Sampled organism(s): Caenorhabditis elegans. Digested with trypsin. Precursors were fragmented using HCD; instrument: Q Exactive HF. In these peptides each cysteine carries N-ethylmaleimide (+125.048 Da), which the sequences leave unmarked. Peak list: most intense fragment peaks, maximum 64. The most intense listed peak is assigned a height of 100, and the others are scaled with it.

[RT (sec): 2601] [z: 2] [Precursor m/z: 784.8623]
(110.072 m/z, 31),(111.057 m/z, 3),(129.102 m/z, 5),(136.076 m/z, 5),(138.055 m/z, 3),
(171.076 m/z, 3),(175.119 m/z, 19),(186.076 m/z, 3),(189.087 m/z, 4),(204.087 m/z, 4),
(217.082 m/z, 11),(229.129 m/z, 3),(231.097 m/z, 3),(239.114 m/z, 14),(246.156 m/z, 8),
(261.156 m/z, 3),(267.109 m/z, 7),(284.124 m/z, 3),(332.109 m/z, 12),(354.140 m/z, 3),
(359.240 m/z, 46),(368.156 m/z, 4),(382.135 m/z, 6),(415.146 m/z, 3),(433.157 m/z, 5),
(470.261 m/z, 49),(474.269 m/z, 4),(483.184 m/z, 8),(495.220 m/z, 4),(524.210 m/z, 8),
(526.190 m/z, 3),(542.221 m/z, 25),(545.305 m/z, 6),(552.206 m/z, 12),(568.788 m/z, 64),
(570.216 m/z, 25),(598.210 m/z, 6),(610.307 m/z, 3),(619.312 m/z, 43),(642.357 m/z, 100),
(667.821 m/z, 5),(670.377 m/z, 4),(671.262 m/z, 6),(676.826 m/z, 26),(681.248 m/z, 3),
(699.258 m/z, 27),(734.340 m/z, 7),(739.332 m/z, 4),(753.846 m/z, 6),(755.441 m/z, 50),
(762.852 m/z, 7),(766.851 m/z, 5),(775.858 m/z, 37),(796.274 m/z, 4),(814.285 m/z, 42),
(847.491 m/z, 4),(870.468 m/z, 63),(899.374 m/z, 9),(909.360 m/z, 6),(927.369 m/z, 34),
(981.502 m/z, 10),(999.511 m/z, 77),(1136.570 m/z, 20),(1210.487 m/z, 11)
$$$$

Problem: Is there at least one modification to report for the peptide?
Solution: No modifications to list.

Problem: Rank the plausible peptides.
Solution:
#1 TDDTHEDLPADIAR (prob. 0.99)

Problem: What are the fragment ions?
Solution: 175.119 [y1], 246.156 [y2], 359.240 [y3], 474.269 [y4], 545.305 [y5], 642.357 [y6], 755.441 [y7], 870.468 [y8], 999.511 [y9], 1136.570 [y10], 568.788 [y10^2], 619.312 [y11^2], 676.826 [y12^2], 734.340 [y13^2], 217.082 [b2], 332.109 [b3], 433.157 [b4], 570.216 [b5], 699.258 [b6], 814.285 [b7], 927.369 [b8], 1210.487 [b11], 229.129 [y2-NH3], 981.502 [y9-H2O], 610.307 [y11-H2O^2], 667.821 [y12-H2O^2], 415.146 [b4-H2O], 552.206 [b5-H2O], 681.248 [b6-H2O], 796.274 [b7-H2O], 909.360 [b8-H2O], 189.087 [a2], 542.221 [a5], 671.262 [a6], 899.374 [a8], 775.858 [precursor-H2O^2], 239.114 [TH internal], 267.109 [HE internal], 284.124 [PAD internal], 354.140 [DTH internal], 368.156 [THE internal], 382.135 [HED internal], 483.184 [DTHE internal], 495.220 [HEDL internal], 110.072 [imm. H]

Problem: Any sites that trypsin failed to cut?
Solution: Missed sites: 0.

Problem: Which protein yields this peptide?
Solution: Calponin-like protein OV9M (clik-1, Q23050), residues 354 to 367.